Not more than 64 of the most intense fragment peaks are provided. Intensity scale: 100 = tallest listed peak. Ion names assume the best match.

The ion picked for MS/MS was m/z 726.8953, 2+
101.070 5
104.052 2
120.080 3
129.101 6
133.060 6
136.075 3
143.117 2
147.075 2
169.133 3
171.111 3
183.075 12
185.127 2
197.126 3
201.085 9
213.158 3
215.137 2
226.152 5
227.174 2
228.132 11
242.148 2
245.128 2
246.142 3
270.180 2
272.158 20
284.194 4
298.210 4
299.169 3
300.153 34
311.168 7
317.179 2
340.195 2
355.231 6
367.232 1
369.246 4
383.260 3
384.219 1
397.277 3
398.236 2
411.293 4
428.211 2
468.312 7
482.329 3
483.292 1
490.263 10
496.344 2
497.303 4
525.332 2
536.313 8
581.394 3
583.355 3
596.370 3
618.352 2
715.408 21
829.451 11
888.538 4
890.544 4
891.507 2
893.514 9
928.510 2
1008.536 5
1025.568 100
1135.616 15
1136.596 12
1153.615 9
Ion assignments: 133.060: y1; 246.142: y2; 490.263: y4; 618.352: y5; 715.408: y6; 829.451: y7; 928.510: y8; 1025.568: y9; 1153.615: y10; 201.085: b2; 300.153: b3; 428.211: b4; 228.132: y2-H2O; 1008.536: y9-NH3; 1136.596: y10-NH3; 183.075: b2-H2O; 272.158: a3; 143.117: int(AV-CO); 169.133: int(PV-CO); 171.111: int(AV); 197.126: int(PV); 226.152: int(PK); 245.128: int(PF); 299.169: int(AVQ); 311.168: int(PVN); 340.195: int(NPK); 536.313: int(PVNPK); 583.355: int(PKPFL); 101.070: immonium Q; 120.080: immonium F
Match: [+42.0106]-SAVQPVNPKPFLN
ID confidence: 99%
Other possibilities: none
Theoretical neutral mass: 1451.7773 Da | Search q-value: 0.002 | Protein: Probable small nuclear ribonucleoprotein F (snr-5, P34659) | Taxon: Caenorhabditis elegans | Observed mass: 1451.776 Da

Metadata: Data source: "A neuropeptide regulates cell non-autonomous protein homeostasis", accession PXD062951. Sample organism: Caenorhabditis elegans. The study asks how activating the endoplasmic reticulum unfolded protein response in glia signals to peripheral tissues in C. elegans, and which neuropeptides are involved. Endogenous neuropeptides were profiled in day 2 adult worms from different strains, with ten replicates per strain, alongside genetic screens that pointed to FLP-17. Recorded for this sample: material: whole worms (adult hermaphrodites); time: day 2 of adulthood; medium: liquid culture with E. coli OP50; extract: methanol/water/acetic acid peptide extract, delipidated, size-excluded, C18 desalted. No protease step here; the peptides were measured undigested. Measured on Q Exactive.